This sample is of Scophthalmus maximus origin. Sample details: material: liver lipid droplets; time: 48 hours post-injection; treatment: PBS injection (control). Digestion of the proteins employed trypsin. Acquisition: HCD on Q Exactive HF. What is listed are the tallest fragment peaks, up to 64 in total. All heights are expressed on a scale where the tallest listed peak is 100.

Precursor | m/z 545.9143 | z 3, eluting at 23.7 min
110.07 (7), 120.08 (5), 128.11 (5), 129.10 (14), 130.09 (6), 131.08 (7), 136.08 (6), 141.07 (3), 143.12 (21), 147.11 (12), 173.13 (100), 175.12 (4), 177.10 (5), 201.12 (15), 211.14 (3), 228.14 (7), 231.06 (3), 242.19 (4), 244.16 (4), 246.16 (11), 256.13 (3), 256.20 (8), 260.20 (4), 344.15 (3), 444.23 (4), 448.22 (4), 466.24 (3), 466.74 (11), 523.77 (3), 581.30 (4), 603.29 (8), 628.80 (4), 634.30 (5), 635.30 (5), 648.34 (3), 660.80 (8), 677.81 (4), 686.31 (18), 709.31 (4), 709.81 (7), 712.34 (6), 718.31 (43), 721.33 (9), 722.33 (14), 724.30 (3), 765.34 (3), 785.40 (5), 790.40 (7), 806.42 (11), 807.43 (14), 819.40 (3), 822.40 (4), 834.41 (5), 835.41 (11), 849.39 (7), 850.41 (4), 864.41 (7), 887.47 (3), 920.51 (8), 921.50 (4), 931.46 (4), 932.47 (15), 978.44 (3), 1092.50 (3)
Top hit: SIDDLNEHMSSM[Oxidation]LK
Reliability: 0.95
Theoretical neutral mass: 1634.7280 Da
Error: -4.2 ppm
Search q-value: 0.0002
Measured neutral mass: 1634.721 Da
Order not fixed by the main ion series: S1-I2, S10-M12
Fragment assignments: 147.11 [y1]; 260.20 [y2]; 581.30 [y5]; 712.34 [y6]; 849.39 [y7]; 978.44 [y8]; 1092.50 [y9]; 603.29 [y10 2+]; 660.80 [y11 2+]; 718.31 [y12 2+]; 201.12 [b2]; 129.10 [y1-H2O]; 130.09 [y1-NH3]; 242.19 [y2-H2O]; 648.34 [y6-CH4SO]; 785.40 [y7-CH4SO]; 628.80 [y11-CH4SO 2+]; 686.31 [y12-CH4SO 2+]; 709.31 [y12-H2O 2+]; 709.81 [y12-NH3 2+]; 173.13 [a2]; 228.14 [LN internal]; 231.06 [DD internal]; 344.15 [IDD internal]; 110.07 [immonium H]